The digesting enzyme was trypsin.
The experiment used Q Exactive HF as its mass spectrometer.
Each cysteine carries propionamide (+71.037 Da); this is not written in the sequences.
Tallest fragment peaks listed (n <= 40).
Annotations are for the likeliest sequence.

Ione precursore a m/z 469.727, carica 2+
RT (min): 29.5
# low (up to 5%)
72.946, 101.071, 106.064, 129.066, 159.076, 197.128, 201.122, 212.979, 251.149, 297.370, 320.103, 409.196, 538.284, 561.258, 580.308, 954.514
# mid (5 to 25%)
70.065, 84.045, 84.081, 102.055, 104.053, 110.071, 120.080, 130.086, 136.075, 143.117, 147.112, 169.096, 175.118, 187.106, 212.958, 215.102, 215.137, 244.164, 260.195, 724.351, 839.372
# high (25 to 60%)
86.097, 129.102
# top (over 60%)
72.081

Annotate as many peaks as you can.
- 147.112: y(1)
- 260.195: y(2)
- 538.284: y(4)
- 724.351: y(6)
- 839.372: y(7)
- 215.102: b(2)
- 129.102: y(1)-H2O
- 130.086: y(1)-NH3
- 187.106: a(2)
- 72.081: immonium V
- 84.045: immonium E-H2O
- 84.081: immonium K-NH3
- 86.097: immonium L/I
- 102.055: immonium E
- 136.075: immonium Y

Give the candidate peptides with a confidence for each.
VDGEYDLK
Probability: 99%

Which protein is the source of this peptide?
Vacuolar protein sorting-associated protein 33B (VPS33B, Q2HJ18), residues 497 to 504.

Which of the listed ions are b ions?
b2.

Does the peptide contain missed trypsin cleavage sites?
It has none.

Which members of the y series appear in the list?
y1, y2, y4, y6 and y7.